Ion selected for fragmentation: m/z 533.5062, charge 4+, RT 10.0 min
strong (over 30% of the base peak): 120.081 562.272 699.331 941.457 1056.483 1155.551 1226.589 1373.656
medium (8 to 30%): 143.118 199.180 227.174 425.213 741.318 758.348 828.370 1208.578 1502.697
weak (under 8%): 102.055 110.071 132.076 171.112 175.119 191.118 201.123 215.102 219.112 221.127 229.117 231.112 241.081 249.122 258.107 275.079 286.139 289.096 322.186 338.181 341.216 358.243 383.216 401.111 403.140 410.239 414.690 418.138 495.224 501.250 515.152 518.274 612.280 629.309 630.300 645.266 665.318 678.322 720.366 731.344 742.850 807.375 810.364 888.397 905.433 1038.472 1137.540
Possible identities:
- LLNC[Carbamidomethyl]QEFAVDLEHHSYR (0.99)
Modified residues: carbamidomethylation on C4; Formula: C93H139N27O29S; Theoretical neutral mass: 2129.9953 Da; Error: +0.2 ppm; Intensity explained: 92%; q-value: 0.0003; Measured neutral mass: 2129.996 Da; Residues whose order the peaks leave open: none
Annotation:
imm(E): 102.055
imm(H): 110.071
imm(F): 120.081
AV-CO internal: 143.118
AV internal: 171.112
y1: 175.119
FA-CO internal: 191.118
a2: 199.180
DL-CO internal: 201.123
VD internal: 215.102
FA internal: 219.112
b2: 227.174
DL internal: 229.117
QE internal: 258.107
NC[Carbamidomethyl] internal: 275.079
AVD internal: 286.139
C[Carbamidomethyl]Q internal: 289.096
y2: 338.181
b3: 341.216
NC[Carbamidomethyl]Q internal: 403.140
y6++: 414.690
C[Carbamidomethyl]QE internal: 418.138
y3: 425.213
b4: 501.250
y4: 562.272
b5-NH3: 612.280
b5: 629.309
y11-H2O++: 678.322
y5: 699.331
b6-NH3: 741.318
y12-H2O++: 742.850
b6: 758.348
y13-NH3++: 807.375
y6-H2O: 810.364
y6: 828.370
b7-NH3: 888.397
y7: 941.457
y8-H2O: 1038.472
y8: 1056.483
y9-H2O: 1137.540
y9: 1155.551
y10-H2O: 1208.578
y10: 1226.589
y11: 1373.656
y12: 1502.697

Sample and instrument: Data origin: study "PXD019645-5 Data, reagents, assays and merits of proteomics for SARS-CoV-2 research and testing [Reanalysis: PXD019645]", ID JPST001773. The proteins were cleaved with trypsin. The measurements were made on Orbitrap Fusion Lumos.